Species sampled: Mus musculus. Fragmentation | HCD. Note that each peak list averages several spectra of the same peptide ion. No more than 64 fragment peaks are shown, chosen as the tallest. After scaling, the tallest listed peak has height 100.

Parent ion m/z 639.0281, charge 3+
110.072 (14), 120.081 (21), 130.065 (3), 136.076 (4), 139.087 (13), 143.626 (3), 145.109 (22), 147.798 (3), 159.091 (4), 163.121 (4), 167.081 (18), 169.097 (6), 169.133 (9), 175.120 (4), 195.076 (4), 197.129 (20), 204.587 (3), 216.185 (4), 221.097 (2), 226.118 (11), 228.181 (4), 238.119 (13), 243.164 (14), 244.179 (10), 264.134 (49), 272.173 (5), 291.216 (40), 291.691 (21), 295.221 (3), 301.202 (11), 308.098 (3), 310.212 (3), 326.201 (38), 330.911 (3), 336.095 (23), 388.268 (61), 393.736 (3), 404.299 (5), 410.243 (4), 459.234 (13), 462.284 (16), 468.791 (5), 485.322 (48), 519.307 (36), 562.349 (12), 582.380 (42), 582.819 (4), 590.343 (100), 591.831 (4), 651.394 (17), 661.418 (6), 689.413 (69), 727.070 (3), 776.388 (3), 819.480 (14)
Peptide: [iTRAQ4plex]-VFAGAVPVLPAS[Phospho]PPPK[iTRAQ4plex]
Assignment confidence: 99%
Molecular formula: C83[13C]6H144N19[15N]2O23P; Calculated monoisotopic mass: 1914.0624 Da; Bonds covered: 10 of 15; Source protein: Epidermal growth factor receptor substrate 15-like 1 (Eps15l1, Q60902); Protein positions: 218-233; Organism: Mus musculus; Order not shown by the fragments: F2-A3, P7-L9, P10-S12
Peak annotations: 590.343 b5, 689.413 b6, 388.268 y2, 485.322 y3, 582.380 y4, 291.216 y1, 326.201 y5-H3PO4++, 519.307 b4, 336.095 int PAS[Phospho], 145.109 intact tag, 120.081 Imm-F, 291.691 y4++, 197.129 int VP, 651.394 y5-H3PO4, 462.284 b3, 243.164 y3++, 819.480 y7-H3PO4, 459.234 y7++, 562.349 a5, 244.179 b1, 169.133 int VP-CO, 169.097 int PA, 661.418 a6, 410.243 y7-H3PO4++, 216.185 a1, 310.212 int PVL